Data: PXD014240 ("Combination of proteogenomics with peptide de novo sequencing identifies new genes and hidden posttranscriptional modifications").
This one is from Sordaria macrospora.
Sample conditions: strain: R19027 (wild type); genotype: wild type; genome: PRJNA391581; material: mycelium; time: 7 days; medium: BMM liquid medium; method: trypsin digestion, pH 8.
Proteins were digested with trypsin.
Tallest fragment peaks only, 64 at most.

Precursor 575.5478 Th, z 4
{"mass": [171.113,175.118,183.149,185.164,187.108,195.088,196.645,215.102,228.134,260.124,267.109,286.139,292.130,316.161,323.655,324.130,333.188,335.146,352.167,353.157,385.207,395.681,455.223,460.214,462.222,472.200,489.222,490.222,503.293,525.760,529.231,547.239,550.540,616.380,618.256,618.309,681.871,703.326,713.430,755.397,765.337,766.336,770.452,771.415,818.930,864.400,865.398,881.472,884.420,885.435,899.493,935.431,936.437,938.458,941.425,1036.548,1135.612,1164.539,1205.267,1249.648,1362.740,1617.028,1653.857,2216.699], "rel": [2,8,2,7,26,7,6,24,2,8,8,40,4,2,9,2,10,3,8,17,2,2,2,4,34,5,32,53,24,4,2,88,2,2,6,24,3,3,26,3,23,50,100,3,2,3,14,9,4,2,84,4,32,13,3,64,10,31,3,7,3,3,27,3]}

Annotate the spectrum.
175.118 = y_1 +R, 333.188 = y_3 +GT, 503.293 = y_5 +GI, 616.380 = y_6 +I, 713.430 = y_7 +P, 770.452 = y_8 +G, 899.493 = y_9 +E, 1036.548 = y_10 +H, 1135.612 = y_11 +V, 1249.648 = y_12 +N, 1362.740 = y_13 +L, 681.871 = y_13^2, 1653.857 = y_16 +GSF, 195.088 = b_2 +HG, 353.157 = b_4 +TG, 490.222 = b_5 +H, 547.239 = b_6 +G, 323.655 = b_7^2 +V, 703.326 = b_8 +G, 352.167 = b_8^2, 395.681 = b_9^2 +S, 525.760 = b_11^2 +FL, 1164.539 = b_12 +N, 316.161 = y_3-NH3, 881.472 = y_9-H2O, 818.930 = y_16-NH3^2, 335.146 = b_4-H2O, 472.200 = b_5-H2O, 529.231 = b_6-H2O, 460.214 = b_10-H2O^2, 462.222 = a_5, 171.113 = int. IG, 228.134 = int. LN, 267.109 = int. HE, 292.130 = int. GSF, 324.130 = int. HEG

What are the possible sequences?
1. HGTGHGVGSFLNVHEGPIGIGTR, 0.99
Probable co-eluting peptide: DVAVFEPGC(cam)R/2 at m/z 575.27, with 215.102 = b_2, 286.139 = b_3, 385.207 = b_4, 489.222 = y_4, 765.337 = y_6, 864.400 = y_7